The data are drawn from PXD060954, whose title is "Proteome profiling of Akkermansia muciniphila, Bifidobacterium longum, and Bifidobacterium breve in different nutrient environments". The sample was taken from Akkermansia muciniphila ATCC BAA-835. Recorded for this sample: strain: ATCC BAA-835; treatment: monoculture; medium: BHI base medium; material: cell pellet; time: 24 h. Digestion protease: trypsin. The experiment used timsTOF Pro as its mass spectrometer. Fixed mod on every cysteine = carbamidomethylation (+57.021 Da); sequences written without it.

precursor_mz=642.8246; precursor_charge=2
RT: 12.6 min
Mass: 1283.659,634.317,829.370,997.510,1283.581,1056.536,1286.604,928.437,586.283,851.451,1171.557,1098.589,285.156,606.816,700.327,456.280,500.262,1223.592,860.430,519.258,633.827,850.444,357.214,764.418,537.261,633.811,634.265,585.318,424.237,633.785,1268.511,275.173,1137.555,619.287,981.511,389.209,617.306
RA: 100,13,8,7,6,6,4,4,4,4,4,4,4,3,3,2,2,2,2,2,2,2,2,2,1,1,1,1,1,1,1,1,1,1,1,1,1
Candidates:
- LDKVEYFDAGK [very high, 99%]
Formula: C59H89N13O19
Monoisotopic mass: 1283.6398 Da
Error: -4.0 ppm
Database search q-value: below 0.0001
Protein match: Outer membrane protein assembly factor BamA (Amuc_1053, B2UQZ4)
Neutral mass: 1283.635 Da
Residues the ladder does not order: F7-D8, A9-K11
Ions assigned: {"634.317": "precursor-NH3^2+", "829.370": "y7", "1056.536": "y9", "928.437": "y8", "586.283": "y10^2+", "1171.557": "y10", "700.327": "y6", "456.280": "b4", "519.258": "y5-H2O", "357.214": "b3", "537.261": "y5", "585.318": "b5", "275.173": "y3"}